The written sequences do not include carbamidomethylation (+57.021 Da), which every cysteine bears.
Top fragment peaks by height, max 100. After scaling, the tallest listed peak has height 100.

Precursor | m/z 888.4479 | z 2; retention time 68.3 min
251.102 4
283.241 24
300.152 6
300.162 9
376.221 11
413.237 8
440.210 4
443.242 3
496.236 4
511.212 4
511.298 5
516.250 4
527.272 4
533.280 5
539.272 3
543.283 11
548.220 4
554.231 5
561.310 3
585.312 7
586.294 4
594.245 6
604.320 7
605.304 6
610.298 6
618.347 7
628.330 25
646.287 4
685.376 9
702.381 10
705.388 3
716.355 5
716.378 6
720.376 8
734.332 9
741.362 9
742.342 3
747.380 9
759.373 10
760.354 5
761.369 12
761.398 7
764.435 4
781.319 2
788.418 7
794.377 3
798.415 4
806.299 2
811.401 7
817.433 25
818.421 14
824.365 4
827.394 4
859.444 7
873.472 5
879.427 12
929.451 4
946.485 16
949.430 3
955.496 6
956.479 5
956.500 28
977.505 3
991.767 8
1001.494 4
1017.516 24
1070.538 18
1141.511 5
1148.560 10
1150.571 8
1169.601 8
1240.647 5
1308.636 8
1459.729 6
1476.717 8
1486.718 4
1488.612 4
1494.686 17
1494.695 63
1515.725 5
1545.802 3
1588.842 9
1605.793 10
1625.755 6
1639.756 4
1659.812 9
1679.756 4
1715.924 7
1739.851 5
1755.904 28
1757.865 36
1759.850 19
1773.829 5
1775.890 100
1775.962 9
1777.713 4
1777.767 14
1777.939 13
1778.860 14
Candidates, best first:
1. AVEINTMAQAELEAASK - 0.99
Formula: C74H126N20O28S; Calculated mass: 1774.8771 Da; Mass error: +2.3 ppm; Matched intensity: 31%; Backbone bonds with an ion: 10 of 16; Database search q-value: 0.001; Observed mass: 1774.881 Da; Stretches of unproven order: A1-V2, N5-T6, L12-E13, A14-K17
Assignments: y4 (376.22) | y6 (618.35) | y7 (747.38) | y8 (818.42) | y9 (946.49) | y10 (1017.52) | y11 (1148.56) | y14 (1476.72) | y15 (1605.79) | b3 (300.15) | b4 (413.24) | b6 (628.33) | b7 (759.37) | y9-NH3 (929.45) | y14-NH3 (1459.73) | y15-H2O++ (794.38) | b7-H2O (741.36) | b7-NH3 (742.34) | b11-NH3 (1141.51) | precursor-H2O++ (879.43) | precursor (1775.89)

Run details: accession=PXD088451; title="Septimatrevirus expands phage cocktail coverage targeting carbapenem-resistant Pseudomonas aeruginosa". Protein cleavage by trypsin. Instrument used: timsTOF HT.